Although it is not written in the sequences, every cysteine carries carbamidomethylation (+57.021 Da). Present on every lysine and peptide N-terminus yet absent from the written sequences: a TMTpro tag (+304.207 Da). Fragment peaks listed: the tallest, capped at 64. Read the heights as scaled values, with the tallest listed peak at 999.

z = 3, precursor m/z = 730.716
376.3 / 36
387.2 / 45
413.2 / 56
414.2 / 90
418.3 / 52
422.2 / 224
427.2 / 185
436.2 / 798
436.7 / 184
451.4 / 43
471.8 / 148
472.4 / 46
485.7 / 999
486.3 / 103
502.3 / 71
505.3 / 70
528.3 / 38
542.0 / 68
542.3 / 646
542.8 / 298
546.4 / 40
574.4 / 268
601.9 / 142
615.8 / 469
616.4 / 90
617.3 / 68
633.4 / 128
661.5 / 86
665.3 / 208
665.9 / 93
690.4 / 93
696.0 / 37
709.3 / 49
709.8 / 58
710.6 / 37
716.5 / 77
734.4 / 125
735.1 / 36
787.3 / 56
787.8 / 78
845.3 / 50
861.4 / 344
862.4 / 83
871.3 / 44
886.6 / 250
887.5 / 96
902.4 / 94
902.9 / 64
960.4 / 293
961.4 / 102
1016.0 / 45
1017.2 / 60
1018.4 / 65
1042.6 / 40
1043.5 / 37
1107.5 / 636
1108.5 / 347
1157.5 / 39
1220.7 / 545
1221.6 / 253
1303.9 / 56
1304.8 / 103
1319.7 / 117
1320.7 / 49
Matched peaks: 387.2 -> y3, 502.3 -> y4, 861.4 -> y7, 960.4 -> y8, 1107.5 -> y9, 1220.7 -> y10, 1319.7 -> y11, 376.3 -> b1, 505.3 -> b2, 633.4 -> b3, 734.4 -> b4, 871.3 -> b5, 436.2 -> b5^2+, 485.7 -> b6^2+, 542.3 -> b7^2+, 615.8 -> b8^2+, 665.3 -> b9^2+, 787.3 -> b11^2+, 902.4 -> b13^2+, 471.8 -> y8-H2O^2+, 601.9 -> y10-H2O^2+, 862.4 -> y7 13C, 961.4 -> y8 13C, 1108.5 -> y9 13C, 1221.6 -> y10 13C, 1320.7 -> y11 13C
Sequence: AEQTHVLFVEDDDVIR
Probability correct: 99%
Modifications: only the fixed ones | Chemical formula: C90[13C]7H153N23[15N]2O32 | Matched intensity: 67% | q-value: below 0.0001 | Protein match: Transcriptional regulatory protein CseB (KY5_4501c, A0A291QCT8) | Protein positions: 2-17 | Residues whose order the peaks leave open: E10-D11, V14-R16

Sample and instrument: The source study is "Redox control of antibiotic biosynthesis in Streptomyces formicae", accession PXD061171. Taxonomy: Streptomyces formicae. The sample: material: whole-cell biomass; medium: SFM agar; time: 5 days growth. For digestion, trypsin was used. Instrument: Orbitrap Eclipse (fragmentation by CID). The fragment scans are low resolution (about ±0.5 m/z).